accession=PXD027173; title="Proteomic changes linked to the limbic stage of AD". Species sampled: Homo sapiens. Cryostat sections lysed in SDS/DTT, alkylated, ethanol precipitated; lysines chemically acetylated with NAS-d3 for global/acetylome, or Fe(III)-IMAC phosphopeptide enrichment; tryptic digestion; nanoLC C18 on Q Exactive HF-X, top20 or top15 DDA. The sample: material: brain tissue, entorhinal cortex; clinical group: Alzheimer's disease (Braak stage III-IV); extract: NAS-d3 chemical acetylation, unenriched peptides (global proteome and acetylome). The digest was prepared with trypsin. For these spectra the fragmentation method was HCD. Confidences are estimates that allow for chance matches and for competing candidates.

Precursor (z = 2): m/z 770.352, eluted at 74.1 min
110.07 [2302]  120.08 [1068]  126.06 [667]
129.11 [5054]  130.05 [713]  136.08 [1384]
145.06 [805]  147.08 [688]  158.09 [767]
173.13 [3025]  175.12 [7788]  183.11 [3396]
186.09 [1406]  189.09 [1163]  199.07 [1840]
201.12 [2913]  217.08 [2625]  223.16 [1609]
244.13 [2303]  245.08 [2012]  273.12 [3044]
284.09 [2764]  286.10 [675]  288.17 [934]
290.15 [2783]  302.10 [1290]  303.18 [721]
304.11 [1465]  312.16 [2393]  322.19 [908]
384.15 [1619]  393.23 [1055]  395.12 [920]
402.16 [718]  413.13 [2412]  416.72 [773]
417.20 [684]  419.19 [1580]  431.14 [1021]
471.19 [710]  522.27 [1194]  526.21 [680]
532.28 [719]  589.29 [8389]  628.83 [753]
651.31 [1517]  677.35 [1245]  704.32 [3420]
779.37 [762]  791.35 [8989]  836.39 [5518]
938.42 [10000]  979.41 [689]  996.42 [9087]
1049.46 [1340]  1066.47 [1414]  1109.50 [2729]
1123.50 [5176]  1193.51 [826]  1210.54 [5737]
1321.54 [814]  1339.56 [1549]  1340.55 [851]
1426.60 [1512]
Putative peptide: ISESGQFSDGLEDR (confident)
Mods: none
Chemical formula: C63H98N18O27
Calculated monoisotopic mass: 1538.6849 Da
Bond coverage: 12 of 13
Peak identities:
110.07 [2302][unassigned]  120.08 [1068][imm(F)]  126.06 [667][unassigned]
129.11 [5054][unassigned]  130.05 [713][unassigned]  136.08 [1384][unassigned]
145.06 [805][int(SG)]  147.08 [688][unassigned]  158.09 [767][y1-17]
173.13 [3025][a2]  175.12 [7788][y1]  183.11 [3396][b2-18]
186.09 [1406][int(GQ)]  189.09 [1163][int(SE-28)]  199.07 [1840][int(SE-18)]
201.12 [2913][b2]  217.08 [2625][int(SE)]  223.16 [1609][unassigned]
244.13 [2303][unassigned]  245.08 [2012][int(ED)]  273.12 [3044][y2-17]
284.09 [2764][unassigned]  286.10 [675][int(SES-18)]  288.17 [934][unassigned]
290.15 [2783][y2]  302.10 [1290][unassigned]  303.18 [721][unassigned]
304.11 [1465][int(SES)]  312.16 [2393][b3-18]  322.19 [908][unassigned]
384.15 [1619][unassigned]  393.23 [1055][unassigned]  395.12 [920][unassigned]
402.16 [718][y3-17]  413.13 [2412][unassigned]  416.72 [773][unassigned]
417.20 [684][b4]  419.19 [1580][y3]  431.14 [1021][unassigned]
471.19 [710][unassigned]  522.27 [1194][unassigned]  526.21 [680][unassigned]
532.28 [719][unassigned]  589.29 [8389][y5]  628.83 [753][unassigned]
651.31 [1517][unassigned]  677.35 [1245][unassigned]  704.32 [3420][y6]
779.37 [762][unassigned]  791.35 [8989][y7]  836.39 [5518][unassigned]
938.42 [10000][y8]  979.41 [689][unassigned]  996.42 [9087][unassigned]
1049.46 [1340][y9-17]  1066.47 [1414][y9]  1109.50 [2729][unassigned]
1123.50 [5176][y10]  1193.51 [826][y11-17]  1210.54 [5737][y11]
1321.54 [814][unassigned]  1339.56 [1549][y12]  1340.55 [851][unassigned]
1426.60 [1512][y13]
Probable co-eluting peptide: EGDELC(cam)GQEEAFR/2 at m/z 770.32, with b3 302.10, y2 322.19, y3 393.23, b4 431.14, y4 522.27, y5 651.31, y6 779.37, y7 836.39, y8 996.42, y9 1109.50